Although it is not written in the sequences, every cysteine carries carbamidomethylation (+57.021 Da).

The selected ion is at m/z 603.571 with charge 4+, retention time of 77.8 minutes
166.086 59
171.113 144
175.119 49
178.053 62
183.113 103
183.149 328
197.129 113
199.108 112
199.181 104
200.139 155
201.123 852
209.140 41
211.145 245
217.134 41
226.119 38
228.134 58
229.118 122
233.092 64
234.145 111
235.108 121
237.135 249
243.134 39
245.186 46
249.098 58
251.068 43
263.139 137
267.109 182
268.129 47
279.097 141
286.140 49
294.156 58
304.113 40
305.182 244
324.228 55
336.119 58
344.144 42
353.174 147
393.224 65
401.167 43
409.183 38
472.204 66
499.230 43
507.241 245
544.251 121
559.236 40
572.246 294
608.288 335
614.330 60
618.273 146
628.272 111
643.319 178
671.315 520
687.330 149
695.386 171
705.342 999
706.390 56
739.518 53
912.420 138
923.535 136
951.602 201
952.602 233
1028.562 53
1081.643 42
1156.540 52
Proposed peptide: YDGVHVPGSPFKVPILPTSDASK
Match confidence: almost certain
Modifications: none | Chemical formula: C111H171N27O33 | Intensity explained: 48% | Cleavages seen: 12 of 22 | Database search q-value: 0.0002
Assignments: 234.145 (y2); 305.182 (y3); 507.241 (y5); 608.288 (y6); 705.342 (y7); 353.174 (y7^2); 1028.562 (y10); 279.097 (b2); 336.119 (b3); 572.246 (b5); 671.315 (b6); 912.420 (b9); 1156.540 (b11); 687.330 (y7-H2O); 544.251 (a5); 643.319 (a6); 268.129 (PTS-H2O internal); 286.140 (PTS internal); 294.156 (GVH internal); 304.113 (TSD internal); 324.228 (PIL internal); 393.224 (GVHV internal); 401.167 (PTSD internal); 409.183 (DGVH internal); 472.204 (PTSDA internal); 559.236 (PTSDAS internal); 614.330 (PGSPFK internal)

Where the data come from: Proteins were cut into peptides with trypsin. MS instrument: Q Exactive.